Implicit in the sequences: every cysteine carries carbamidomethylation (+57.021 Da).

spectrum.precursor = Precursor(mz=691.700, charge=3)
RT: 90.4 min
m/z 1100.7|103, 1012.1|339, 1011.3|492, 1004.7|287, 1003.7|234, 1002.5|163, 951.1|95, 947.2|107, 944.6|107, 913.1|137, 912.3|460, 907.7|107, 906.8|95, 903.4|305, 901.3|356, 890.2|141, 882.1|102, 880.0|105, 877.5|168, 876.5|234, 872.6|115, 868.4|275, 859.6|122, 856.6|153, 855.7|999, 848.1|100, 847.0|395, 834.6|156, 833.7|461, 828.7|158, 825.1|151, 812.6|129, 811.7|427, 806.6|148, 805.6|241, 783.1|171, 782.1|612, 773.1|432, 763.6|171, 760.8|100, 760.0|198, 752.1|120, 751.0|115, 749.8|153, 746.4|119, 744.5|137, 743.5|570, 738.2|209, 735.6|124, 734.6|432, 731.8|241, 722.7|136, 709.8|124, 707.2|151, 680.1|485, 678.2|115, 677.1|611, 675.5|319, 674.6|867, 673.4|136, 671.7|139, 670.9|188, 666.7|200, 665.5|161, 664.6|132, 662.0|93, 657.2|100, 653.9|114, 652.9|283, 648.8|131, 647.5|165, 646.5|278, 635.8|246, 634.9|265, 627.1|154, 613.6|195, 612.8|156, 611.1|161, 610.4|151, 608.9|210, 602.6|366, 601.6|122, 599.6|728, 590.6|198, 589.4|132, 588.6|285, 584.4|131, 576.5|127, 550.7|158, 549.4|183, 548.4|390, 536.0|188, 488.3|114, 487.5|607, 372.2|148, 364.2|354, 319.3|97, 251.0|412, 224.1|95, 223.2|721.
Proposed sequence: SYLFTIEPPPTAWFILR and a sodium ion in place of a proton (+21.982 Da), position not fixed by the fragments
Posterior probability: 90%
Protein match: Ribosomal protein L11, putative (30M24.135, Q586R9)
Position in protein: 111-127
Protein's organism: Trypanosoma brucei
Neutral mass: 2072.078 Da
Fragment matches:
  223.2 a2
  251.0 b2
  364.2 b3
  487.5 b8²⁺
  536.0 b9²⁺
  548.4 y4
  549.4 y4 13C
  584.4 b10²⁺ or a5
  599.6 y10²⁺
  634.9 b11²⁺
  674.6 y11²⁺
  734.6 y5
  735.6 y5 13C
  763.6 b13²⁺
  782.1 y13²⁺
  805.6 y6
  806.6 y6 13C
  855.7 y14²⁺
  876.5 b7
  877.5 b7 13C
  912.3 y15²⁺
  1003.7 y8
  1100.7 y9

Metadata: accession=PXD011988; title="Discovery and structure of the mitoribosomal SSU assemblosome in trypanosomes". Sample from Trypanosoma brucei brucei TREU927. Sample details: strain: TREU927; material: affinity-purified mitoribosomal small subunit assembly intermediate. Enzyme: trypsin. Run on LTQ Orbitrap Elite. Fragment masses are of low resolution, good to about 0.5 m/z.